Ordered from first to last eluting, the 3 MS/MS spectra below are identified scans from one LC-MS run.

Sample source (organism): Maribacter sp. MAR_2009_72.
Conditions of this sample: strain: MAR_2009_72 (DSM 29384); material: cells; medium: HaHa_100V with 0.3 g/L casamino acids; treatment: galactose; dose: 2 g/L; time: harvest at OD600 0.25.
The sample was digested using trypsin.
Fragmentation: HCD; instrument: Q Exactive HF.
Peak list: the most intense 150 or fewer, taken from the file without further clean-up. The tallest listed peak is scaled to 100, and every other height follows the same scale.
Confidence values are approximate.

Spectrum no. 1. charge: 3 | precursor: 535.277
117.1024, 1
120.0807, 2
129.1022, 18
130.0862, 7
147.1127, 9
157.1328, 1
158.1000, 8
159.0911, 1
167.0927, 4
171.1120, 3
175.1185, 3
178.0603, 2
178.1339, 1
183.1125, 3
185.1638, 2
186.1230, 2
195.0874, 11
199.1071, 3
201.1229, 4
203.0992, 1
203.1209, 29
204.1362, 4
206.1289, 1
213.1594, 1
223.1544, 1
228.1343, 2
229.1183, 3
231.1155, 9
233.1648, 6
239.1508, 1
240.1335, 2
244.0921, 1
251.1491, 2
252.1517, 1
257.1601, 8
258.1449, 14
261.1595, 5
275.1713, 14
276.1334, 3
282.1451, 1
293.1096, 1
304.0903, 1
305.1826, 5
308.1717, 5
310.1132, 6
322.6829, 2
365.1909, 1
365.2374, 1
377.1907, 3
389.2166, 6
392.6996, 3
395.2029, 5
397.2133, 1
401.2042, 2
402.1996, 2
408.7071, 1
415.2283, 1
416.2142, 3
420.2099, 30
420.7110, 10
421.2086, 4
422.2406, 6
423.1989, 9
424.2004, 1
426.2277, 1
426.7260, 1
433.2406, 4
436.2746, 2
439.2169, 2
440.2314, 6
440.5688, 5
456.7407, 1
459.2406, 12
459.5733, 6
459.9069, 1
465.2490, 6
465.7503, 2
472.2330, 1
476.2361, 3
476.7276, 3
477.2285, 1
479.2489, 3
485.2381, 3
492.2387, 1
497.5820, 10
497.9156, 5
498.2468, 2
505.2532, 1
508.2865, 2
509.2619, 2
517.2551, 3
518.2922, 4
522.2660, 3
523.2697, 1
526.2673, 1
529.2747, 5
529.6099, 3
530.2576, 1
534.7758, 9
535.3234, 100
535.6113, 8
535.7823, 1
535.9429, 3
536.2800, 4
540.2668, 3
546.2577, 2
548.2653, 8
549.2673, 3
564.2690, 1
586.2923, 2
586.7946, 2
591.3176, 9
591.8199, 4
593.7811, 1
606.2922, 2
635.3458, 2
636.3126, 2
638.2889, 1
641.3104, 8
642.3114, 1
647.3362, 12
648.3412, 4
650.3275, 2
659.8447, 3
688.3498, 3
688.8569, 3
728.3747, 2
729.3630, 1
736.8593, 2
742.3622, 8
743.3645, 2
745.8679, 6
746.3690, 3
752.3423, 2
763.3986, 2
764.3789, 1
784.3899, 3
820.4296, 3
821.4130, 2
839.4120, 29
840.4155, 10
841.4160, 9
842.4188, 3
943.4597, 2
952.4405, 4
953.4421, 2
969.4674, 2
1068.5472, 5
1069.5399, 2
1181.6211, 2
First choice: LDGHIVQGHVDQTGK 0.99
Calculated mass: 1602.8114 Da
Observed mass: 1602.809 Da
Peaks accounted for: 147.1127 -> y1; 204.1362 -> y2; 305.1826 -> y3; 433.2406 -> y4; 548.2653 -> y5; 647.3362 -> y6; 784.3899 -> y7; 392.6996 -> y7^2; 969.4674 -> y9; 485.2381 -> y9^2; 1068.5472 -> y10; 1181.6211 -> y11; 591.3176 -> y11^2; 659.8447 -> y12^2; 440.2314 -> y12^3; 688.3498 -> y13^2; 459.2406 -> y13^3; 745.8679 -> y14^2; 497.5820 -> y14^3; 229.1183 -> b2; 423.1989 -> b4; 635.3458 -> b6; 763.3986 -> b7; 820.4296 -> b8; 479.2489 -> b9^2; 586.2923 -> b11^2; 650.3275 -> b12^2; 729.3630 -> b14^2; 129.1022 -> y1-H2O; 130.0862 -> y1-NH3; 186.1230 -> y2-H2O; 415.2283 -> y4-H2O; 416.2142 -> y4-NH3; 530.2576 -> y5-H2O; 952.4405 -> y9-NH3; 476.2361 -> y9-H2O^2; 476.7276 -> y9-NH3^2; 526.2673 -> y10-NH3^2; 736.8593 -> y14-H2O^2; 203.0992 -> b4-H2O^2; 402.1996 -> b8-NH3^2; 641.3104 -> b12-H2O^2; 201.1229 -> a2; 258.1449 -> a3; 395.2029 -> a4; 529.2747 -> precursor-H2O^3; 308.1717 -> int GHI; 310.1132 -> int DGH; 424.2004 -> b4 13C; 440.5688 -> y12^3 13C; 459.5733 -> y13^3 13C; 459.9069 -> y13^3 13C2; 477.2285 -> y9-NH3^2 13C; 497.9156 -> y14^3 13C; 498.2468 -> y14^3 13C2; 529.6099 -> precursor-H2O^3 13C; 549.2673 -> y5 13C; 586.7946 -> b11^2 13C; 591.8199 -> y11^2 13C; 648.3412 -> y6 13C; 688.8569 -> y13^2 13C; 746.3690 -> y14^2 13C; 953.4421 -> y9-NH3 13C

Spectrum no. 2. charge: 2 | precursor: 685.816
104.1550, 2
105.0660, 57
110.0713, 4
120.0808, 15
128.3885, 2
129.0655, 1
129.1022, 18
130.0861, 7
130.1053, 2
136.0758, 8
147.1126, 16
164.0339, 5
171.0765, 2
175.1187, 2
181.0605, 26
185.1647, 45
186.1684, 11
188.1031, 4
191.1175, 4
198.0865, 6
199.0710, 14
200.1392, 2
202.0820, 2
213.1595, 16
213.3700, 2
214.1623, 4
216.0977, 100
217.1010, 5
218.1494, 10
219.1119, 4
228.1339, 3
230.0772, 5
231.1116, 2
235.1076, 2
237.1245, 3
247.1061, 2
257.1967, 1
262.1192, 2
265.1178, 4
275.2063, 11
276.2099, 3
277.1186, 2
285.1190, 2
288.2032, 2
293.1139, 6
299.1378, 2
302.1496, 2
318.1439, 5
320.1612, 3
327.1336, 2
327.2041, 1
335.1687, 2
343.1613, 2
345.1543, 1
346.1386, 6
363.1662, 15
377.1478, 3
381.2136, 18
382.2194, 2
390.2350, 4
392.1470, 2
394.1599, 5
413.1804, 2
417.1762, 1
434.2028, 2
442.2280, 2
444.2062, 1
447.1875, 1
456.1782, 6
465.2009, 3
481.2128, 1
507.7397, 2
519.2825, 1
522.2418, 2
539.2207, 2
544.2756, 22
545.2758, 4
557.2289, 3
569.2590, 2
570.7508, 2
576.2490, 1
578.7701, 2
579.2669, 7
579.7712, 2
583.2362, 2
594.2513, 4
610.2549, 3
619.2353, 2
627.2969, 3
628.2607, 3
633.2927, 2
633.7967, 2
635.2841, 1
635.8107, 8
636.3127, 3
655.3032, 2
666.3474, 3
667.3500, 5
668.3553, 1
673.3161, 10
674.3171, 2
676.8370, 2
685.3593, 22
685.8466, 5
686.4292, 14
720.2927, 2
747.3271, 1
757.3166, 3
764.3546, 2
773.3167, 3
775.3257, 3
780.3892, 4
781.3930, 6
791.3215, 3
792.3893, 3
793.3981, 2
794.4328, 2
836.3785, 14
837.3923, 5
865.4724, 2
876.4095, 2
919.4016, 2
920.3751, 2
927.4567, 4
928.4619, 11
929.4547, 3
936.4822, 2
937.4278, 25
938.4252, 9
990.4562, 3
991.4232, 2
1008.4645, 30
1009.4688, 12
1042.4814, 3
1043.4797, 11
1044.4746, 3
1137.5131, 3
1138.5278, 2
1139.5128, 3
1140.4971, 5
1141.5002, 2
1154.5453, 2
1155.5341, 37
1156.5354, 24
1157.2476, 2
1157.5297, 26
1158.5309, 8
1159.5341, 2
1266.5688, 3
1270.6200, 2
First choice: SQFATYEYYAK 0.99
Calculated mass: 1369.6190 Da
Observed mass: 1369.617 Da
Peaks accounted for: 147.1126 -> y1; 218.1494 -> y2; 381.2136 -> y3; 544.2756 -> y4; 673.3161 -> y5; 836.3785 -> y6; 937.4278 -> y7; 1008.4645 -> y8; 1155.5341 -> y9; 216.0977 -> b2; 363.1662 -> b3; 434.2028 -> b4; 129.1022 -> y1-H2O; 130.0861 -> y1-NH3; 200.1392 -> y2-H2O; 655.3032 -> y5-H2O; 990.4562 -> y8-H2O; 1137.5131 -> y9-H2O; 1266.5688 -> y10-NH3; 633.2927 -> y10-H2O^2; 198.0865 -> b2-H2O; 199.0710 -> b2-NH3; 345.1543 -> b3-H2O; 346.1386 -> b3-NH3; 417.1762 -> b4-NH3; 188.1031 -> a2; 335.1687 -> a3; 191.1175 -> int FA-CO; 219.1119 -> int FA; 235.1076 -> int YA; 237.1245 -> int TY-CO; 247.1061 -> int TY-H2O; 265.1178 -> int TY; 293.1139 -> int YE; 299.1378 -> int YY-CO; 302.1496 -> int FAT-H2O; 320.1612 -> int FAT; 327.1336 -> int YY; 394.1599 -> int TYE; 456.1782 -> int YEY; 465.2009 -> int ATYE; 619.2353 -> int YEYY; 120.0808 -> imm(F); 136.0758 -> imm(Y); 130.1053 -> y1-H2O 13C; 217.1010 -> b2 13C; 382.2194 -> y3 13C; 545.2758 -> y4 13C; 633.7967 -> y10-H2O^2 13C; 674.3171 -> y5 13C; 938.4252 -> y7 13C; 1009.4688 -> y8 13C; 1156.5354 -> y9 13C; 1157.5297 -> y9 13C2; 1158.5309 -> y9 13C3
Probably mixed in: VLNDFNFEDKK, charge 2, m/z 684.84; its peaks: 213.1595 -> b2; 275.2063 -> y2; 327.2041 -> b3; 390.2350 -> y3; 442.2280 -> b4; 666.3474 -> y5; 780.3892 -> y6; 927.4567 -> y7; 1042.4814 -> y8

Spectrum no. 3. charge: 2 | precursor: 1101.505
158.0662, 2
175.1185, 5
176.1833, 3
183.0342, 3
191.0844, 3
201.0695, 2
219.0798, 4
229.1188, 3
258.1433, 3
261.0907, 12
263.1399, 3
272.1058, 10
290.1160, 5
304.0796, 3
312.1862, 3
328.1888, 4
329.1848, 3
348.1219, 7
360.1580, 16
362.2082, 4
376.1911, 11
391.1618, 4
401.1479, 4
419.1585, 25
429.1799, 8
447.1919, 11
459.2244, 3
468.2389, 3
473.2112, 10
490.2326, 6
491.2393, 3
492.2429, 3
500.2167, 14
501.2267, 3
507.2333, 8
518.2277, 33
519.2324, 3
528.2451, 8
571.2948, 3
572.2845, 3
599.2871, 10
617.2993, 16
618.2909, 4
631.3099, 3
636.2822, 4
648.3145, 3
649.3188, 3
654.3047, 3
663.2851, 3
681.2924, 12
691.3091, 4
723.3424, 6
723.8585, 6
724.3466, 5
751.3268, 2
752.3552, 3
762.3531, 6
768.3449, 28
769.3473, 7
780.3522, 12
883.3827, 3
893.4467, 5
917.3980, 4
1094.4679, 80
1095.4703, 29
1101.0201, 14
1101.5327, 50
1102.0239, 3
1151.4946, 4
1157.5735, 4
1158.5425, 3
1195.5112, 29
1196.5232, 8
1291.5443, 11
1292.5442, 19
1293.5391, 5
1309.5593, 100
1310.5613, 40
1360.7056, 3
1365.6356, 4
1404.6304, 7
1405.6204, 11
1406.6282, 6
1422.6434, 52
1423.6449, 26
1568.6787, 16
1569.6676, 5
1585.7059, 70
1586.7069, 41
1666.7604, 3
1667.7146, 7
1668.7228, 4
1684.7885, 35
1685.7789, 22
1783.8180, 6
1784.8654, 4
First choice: ASMEVVYINTPNDNFMSNR 0.99
Calculated mass: 2200.9881 Da
Observed mass: 2200.995 Da
Peaks accounted for: 175.1185 -> y1; 376.1911 -> y3; 507.2333 -> y4; 654.3047 -> y5; 768.3449 -> y6; 883.3827 -> y7; 1094.4679 -> y9; 1195.5112 -> y10; 1309.5593 -> y11; 1422.6434 -> y12; 1585.7059 -> y13; 1684.7885 -> y14; 1783.8180 -> y15; 290.1160 -> b3; 419.1585 -> b4; 518.2277 -> b5; 617.2993 -> b6; 780.3522 -> b7; 893.4467 -> b8; 636.2822 -> y5-H2O; 751.3268 -> y6-NH3; 1291.5443 -> y11-H2O; 1292.5442 -> y11-NH3; 1404.6304 -> y12-H2O; 1405.6204 -> y12-NH3; 1568.6787 -> y13-NH3; 1666.7604 -> y14-H2O; 272.1058 -> b3-H2O; 401.1479 -> b4-H2O; 500.2167 -> b5-H2O; 599.2871 -> b6-H2O; 762.3531 -> b7-H2O; 391.1618 -> a4; 490.2326 -> a5; 191.0844 -> int SM-CO; 201.0695 -> int SM-H2O; 219.0798 -> int SM; 229.1188 -> int EV; 261.0907 -> int ME; 263.1399 -> int VY; 328.1888 -> int EVV; 348.1219 -> int SME; 360.1580 -> int MEV; 362.2082 -> int VVY; 447.1919 -> int SMEV; 459.2244 -> int MEVV; 492.2429 -> int YINT; 491.2393 -> a5 13C; 519.2324 -> b5 13C; 769.3473 -> y6 13C; 1095.4703 -> y9 13C; 1196.5232 -> y10 13C; 1293.5391 -> y11-NH3 13C; 1310.5613 -> y11 13C; 1406.6282 -> y12-NH3 13C; 1423.6449 -> y12 13C; 1586.7069 -> y13 13C; 1685.7789 -> y14 13C